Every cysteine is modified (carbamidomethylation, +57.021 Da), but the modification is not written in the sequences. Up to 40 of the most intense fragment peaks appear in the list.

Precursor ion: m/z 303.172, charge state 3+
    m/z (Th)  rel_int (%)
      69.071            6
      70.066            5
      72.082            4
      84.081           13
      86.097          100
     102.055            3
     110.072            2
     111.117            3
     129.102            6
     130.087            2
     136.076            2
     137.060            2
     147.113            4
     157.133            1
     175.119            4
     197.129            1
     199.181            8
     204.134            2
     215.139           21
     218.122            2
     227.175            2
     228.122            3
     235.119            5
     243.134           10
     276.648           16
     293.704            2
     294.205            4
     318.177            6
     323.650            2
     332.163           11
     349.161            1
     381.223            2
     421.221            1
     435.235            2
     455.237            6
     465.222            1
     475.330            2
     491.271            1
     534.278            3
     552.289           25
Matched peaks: 70.066 [imm P] | 84.081 [imm K-NH3] | 86.097 [imm L/I] | 102.055 [imm E] | 110.072 [imm H] | 129.102 [y1-H2O] | 130.087 [y1-NH3] | 147.113 [y1] | 199.181 [a2] | 204.134 [y2] | 215.139 [int LE-CO] | 227.175 [b2] | 228.122 [y4++] | 235.119 [int PH] | 243.134 [int LE] | 276.648 [y5++] | 318.177 [y3] | 332.163 [y6-H2O++] | 349.161 [int PHN] | 455.237 [y4] | 552.289 [y5]
Putative IDs: {"ILEPHNGK": "almost certain, 99%"}
Formula: C40H66N12O12 | Share of listed intensity explained: 85% | Source protein: Tyrosine-protein phosphatase non-receptor type 1 (PTPN1, P18031) | Position in protein: 316-323 | Organism: Homo sapiens | Precursor neutral mass: 906.494 Da | Order not shown by the fragments: none

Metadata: Organism(s): Homo sapiens. Sample conditions: material: glioblastoma cell line cells. The experiment used HCD for fragmentation.